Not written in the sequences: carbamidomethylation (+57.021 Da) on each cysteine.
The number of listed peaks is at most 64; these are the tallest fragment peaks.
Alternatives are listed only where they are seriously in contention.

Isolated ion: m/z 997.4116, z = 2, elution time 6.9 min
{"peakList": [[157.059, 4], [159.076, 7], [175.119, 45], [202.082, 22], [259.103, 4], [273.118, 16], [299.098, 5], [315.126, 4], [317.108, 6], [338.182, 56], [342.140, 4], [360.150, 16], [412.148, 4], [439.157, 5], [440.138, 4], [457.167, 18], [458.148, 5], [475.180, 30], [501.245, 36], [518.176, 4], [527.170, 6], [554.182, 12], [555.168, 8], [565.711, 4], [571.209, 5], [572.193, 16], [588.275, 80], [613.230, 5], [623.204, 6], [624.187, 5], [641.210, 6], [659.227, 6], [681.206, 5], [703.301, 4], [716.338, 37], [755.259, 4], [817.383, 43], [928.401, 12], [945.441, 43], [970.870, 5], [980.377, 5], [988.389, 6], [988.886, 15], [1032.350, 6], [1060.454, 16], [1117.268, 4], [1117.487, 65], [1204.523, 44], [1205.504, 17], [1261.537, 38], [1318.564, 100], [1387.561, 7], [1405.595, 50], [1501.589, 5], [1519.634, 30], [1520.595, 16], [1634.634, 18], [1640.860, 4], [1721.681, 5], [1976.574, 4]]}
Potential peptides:
1) TGNSDNSGGSGDQTQSYYR [almost certain, 99%]
Calculated mass: 1992.8046 Da
Share of listed intensity explained: 81%
Bond coverage: 16 of 18
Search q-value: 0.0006
Observed mass: 1992.809 Da
Fragment annotation: 159.076 [b2] | 175.119 [y1] | 202.082 [int(NS)] | 259.103 [int(GNS)] | 273.118 [b3] | 299.098 [int(NSD-H2O)] | 317.108 [int(NSD)] | 338.182 [y2] | 342.140 [b4-H2O] | 360.150 [b4] | 457.167 [b5-H2O] | 458.148 [b5-NH3] | 475.180 [b5] | 501.245 [y3] | 571.209 [b6-H2O] | 572.193 [b6-NH3] | 588.275 [y4] | 659.227 [b7-NH3] | 703.301 [y13^2] | 716.338 [y5] | 817.383 [y6] | 945.441 [y7] | 988.886 [precursor-NH3^2] | 1032.350 [b12-NH3] | 1117.487 [y9] | 1204.523 [y10] | 1261.537 [y11] | 1318.564 [y12] | 1405.595 [y13] | 1519.634 [y14] | 1721.681 [y16]

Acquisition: The study's record names Dictyostelium discoideum and Salmonella enterica subsp. enterica serovar Typhimurium str. 14028S. The study asks how the Salmonella Typhimurium effectors SopB and SifA remodel the Salmonella-containing vacuole in the amoeba Dictyostelium discoideum. Fractions enriched in the vacuoles were isolated from amoebae infected with wild-type, sopB or sifA bacteria and analysed by gel-fractionated shotgun proteomics. Sample details: fraction: gel slice 1. The proteins underwent trypsin digestion. Fragmentation by HCD; spectra measured on Q Exactive.